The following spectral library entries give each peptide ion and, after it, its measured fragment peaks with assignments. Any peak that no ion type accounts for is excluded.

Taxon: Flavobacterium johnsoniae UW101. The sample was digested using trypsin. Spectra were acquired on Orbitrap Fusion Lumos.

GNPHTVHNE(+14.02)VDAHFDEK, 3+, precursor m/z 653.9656
172.071	358	b2
258.143	834	y2-H2O
276.154	546	y2
391.181	313	y3
429.202	396	b8(2+)
500.730	326	b9(2+)
538.249	474	y4
596.943	290	y15(3+)
675.306	347	y5
677.798	261	y11(2+)
678.299	263	y11(2+) isotope
746.342	463	y6
776.349	999	b14-H2O(2+)
846.388	331	y14(2+)
861.368	936	y7
1103.500	338	y9
1217.532	294	y10
How sure: probable, 90%

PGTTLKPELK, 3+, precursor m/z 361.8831
127.086	40	a2
129.102	999	y1-H2O
130.085	177	y1-NH3
131.081	33	GT-CO internal
147.112	221	y1
155.081	137	b2
159.076	38	GT internal
175.107	18	TT-CO internal
185.091	43	TT-H2O internal
187.143	45	TL-CO internal
199.107	118	PE-CO internal
203.102	19	TT internal
215.138	34	TL internal
226.154	18	KP internal
227.102	432	PE internal
228.133	17	a3
238.118	109	b3-H2O
242.113	125	GTT-H2O internal
242.185	88	y2-H2O
243.169	16	y2-NH3
243.649	101	y4(2+)
256.128	128	b3
260.123	21	GTT internal
260.196	369	y2
329.181	30	a4
337.185	41	KPE-H2O internal
339.165	208	b4-H2O
340.185	153	PEL internal
355.196	68	KPE internal
357.175	102	b4
371.227	112	y3-H2O
389.237	68	y3
452.248	40	b5-H2O
468.279	76	y4-H2O
486.290	458	y4
596.373	23	y5-H2O
598.354	21	b6
614.383	92	y5
727.466	38	y6
828.512	34	y7
How sure: secure, 99%